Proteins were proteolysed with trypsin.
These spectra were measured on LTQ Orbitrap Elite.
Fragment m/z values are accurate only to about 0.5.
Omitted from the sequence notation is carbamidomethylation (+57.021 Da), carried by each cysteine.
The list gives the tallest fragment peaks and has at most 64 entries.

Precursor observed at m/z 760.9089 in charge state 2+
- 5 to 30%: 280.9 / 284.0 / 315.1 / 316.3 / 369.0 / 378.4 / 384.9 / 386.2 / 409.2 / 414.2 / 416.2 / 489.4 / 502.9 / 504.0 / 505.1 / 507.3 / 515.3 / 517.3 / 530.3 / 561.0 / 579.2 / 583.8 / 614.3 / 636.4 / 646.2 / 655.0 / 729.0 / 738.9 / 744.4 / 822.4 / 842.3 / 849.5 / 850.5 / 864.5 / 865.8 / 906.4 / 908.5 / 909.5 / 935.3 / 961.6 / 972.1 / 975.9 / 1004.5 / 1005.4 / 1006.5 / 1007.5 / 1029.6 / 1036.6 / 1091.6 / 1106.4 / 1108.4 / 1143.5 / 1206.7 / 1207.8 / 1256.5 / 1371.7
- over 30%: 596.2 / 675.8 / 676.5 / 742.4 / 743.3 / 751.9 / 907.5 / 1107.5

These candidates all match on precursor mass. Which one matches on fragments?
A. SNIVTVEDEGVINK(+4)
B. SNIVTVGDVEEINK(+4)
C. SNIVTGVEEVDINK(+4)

Answer: B, SNIVTVGDVEEINK(+4).

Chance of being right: 99%
Assignments: 907.5 = y8+, 751.9 = precursor-H2O++, 1107.5 = y10+, 596.2 = b6-H2O+, 908.5 = y8+ 13C, 1006.5 = y9+, 850.5 = y7+, 1108.4 = y10+ 13C, 636.4 = y5+, 1206.7 = y11+, 614.3 = b6+, 515.3 = b5+, 315.1 = b3+, 1256.5 = b12+, 1007.5 = y9+ 13C, 414.2 = b4+, 1207.8 = y11+ 13C, 1143.5 = b11+, 507.3 = y4+, 378.4 = y3+, 489.4 = y4-H2O+, 386.2 = a4+